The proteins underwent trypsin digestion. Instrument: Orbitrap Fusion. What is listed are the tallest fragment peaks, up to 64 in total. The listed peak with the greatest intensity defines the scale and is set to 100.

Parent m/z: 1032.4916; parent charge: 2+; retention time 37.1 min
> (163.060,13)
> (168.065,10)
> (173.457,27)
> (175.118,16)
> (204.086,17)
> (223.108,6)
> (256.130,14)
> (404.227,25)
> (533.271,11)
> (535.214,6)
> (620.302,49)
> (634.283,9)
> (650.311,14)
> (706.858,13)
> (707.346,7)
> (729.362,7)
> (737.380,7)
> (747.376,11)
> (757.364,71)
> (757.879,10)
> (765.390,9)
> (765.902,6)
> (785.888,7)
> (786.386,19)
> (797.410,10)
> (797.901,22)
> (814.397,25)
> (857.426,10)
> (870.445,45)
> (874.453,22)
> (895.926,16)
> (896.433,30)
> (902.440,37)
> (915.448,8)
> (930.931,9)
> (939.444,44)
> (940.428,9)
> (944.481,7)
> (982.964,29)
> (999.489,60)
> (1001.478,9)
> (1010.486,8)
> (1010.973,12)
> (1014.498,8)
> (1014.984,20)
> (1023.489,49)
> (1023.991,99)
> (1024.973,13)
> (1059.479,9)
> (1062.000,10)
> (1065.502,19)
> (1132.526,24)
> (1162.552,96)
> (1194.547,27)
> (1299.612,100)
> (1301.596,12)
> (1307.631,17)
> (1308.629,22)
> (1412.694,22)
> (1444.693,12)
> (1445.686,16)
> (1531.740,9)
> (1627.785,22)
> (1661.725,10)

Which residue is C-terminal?
R, arginine.

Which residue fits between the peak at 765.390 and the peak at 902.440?
The gap equals 137.050 and corresponds to histidine (H), which has a residue mass of 137.059.

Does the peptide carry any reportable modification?
None.

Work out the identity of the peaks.
175.118	y1 +R
404.227	y3 +TQ
533.271	y4 +E
620.302	y5 +S
757.364	y6 +H
870.445	y7 +L
999.489	y8 +E
1162.552	y9 +Y
1299.612	y10 +H
650.311	y10^2
1412.694	y11 +L
706.858	y11^2
785.888	y13^2 +GT
1627.785	y14 +G
814.397	y14^2
895.926	y15^2 +Y
939.444	y16^2 +S
982.964	y17^2 +S
765.390	b8
902.440	b9 +H
1065.502	b10 +Y
1194.547	b11 +E
1307.631	b12 +L
1444.693	b13 +H
1531.740	b14 +S
930.931	y16-17^2
256.130	b3-18
634.283	b7-18
747.376	b8-18
737.380	a8
874.453	a9
1023.489	p-18^2
1023.991	p-17^2
896.433	y15^2+i
1308.629	b12+i
1445.686	b13+i

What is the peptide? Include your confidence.
VSSYGGTLHYELHSETQR
Estimated probability: 0.99

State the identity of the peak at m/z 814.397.
What appears at m/z 814.397 is y14^2, namely the last 14 residues (GGTLHYELHSETQR), charge 2+.